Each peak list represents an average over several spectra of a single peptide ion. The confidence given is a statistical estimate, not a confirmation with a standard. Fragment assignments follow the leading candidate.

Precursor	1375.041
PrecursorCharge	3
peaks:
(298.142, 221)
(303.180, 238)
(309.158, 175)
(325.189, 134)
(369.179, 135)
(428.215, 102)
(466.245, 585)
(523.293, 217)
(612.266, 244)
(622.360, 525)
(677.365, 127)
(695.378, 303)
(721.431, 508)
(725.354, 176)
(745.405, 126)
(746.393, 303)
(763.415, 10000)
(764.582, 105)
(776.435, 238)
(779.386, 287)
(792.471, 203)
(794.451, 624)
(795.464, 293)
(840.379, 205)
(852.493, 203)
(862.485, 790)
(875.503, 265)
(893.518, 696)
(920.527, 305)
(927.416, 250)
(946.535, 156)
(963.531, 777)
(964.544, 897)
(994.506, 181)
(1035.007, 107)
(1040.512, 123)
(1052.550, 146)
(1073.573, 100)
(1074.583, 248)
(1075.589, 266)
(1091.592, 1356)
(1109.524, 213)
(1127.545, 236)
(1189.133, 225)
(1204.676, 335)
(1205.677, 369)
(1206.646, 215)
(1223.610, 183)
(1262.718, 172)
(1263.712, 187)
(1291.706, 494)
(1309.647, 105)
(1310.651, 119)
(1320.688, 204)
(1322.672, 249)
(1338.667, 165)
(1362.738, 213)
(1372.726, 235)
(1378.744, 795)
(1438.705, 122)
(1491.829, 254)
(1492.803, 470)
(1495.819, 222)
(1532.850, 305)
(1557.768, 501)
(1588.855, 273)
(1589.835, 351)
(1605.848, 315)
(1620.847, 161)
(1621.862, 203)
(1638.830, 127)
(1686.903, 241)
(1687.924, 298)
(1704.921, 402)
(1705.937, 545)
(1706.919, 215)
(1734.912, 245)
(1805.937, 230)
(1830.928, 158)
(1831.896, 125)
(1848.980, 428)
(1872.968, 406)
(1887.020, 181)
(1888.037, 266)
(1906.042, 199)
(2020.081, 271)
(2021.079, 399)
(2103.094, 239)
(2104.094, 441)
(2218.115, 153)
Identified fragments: 763.415 = y6, 1091.592 = y9, 964.544 = b10, 1378.744 = y12, 862.485 = y7, 963.531 = y8, 893.518 = b9, 794.451 = b8, 466.245 = y3, 1705.937 = b17+i, 622.360 = int(PPNTLV), 1291.706 = y11, 2104.094 = y19, 1704.921 = b17, 2021.079 = b20+i, 1205.677 = y10+i, 1589.835 = b16-NH3+i, 1204.676 = y10, 1605.848 = b16, 695.378 = b7, 1687.924 = b17-NH3, 795.464 = b8+i, 1588.855 = b16-NH3, 2020.081 = b20, 1888.037 = b19-NH3, 1075.589 = b11-NH3, 875.503 = b9-H2O, 1491.829 = y13, 1686.903 = b17-H2O, 303.180 = y2, 776.435 = b8-H2O, 298.142 = int(PAE), 523.293 = int(PPNTL), 1706.919 = b17+2i, 1263.712 = b13+i, 1887.020 = b19-H2O, 309.158 = int(PPN), 1262.718 = b13, 946.535 = b10-H2O, 1052.550 = y19(2+), 369.179 = int(PAEA), 677.365 = b7-H2O, 745.405 = y6-H2O, 1073.573 = y9-H2O
Hits:
#1 ATPPNTLVVAQGLDDIVSLDPAEAN(deam)ELSSIQTVPSLYQR, very strong
Modified residues: deamidation on N25
Molecular formula: C180H292N46O64
Calculated monoisotopic mass: 4122.1008 Da
Residues the ladder does not order: A1-L7, Q11-L13, D14-I16, S18-D20, P21-E26, P34-L36, Q38-R39

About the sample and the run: Origin (species): Escherichia coli. Fragmentation was carried out by HCD.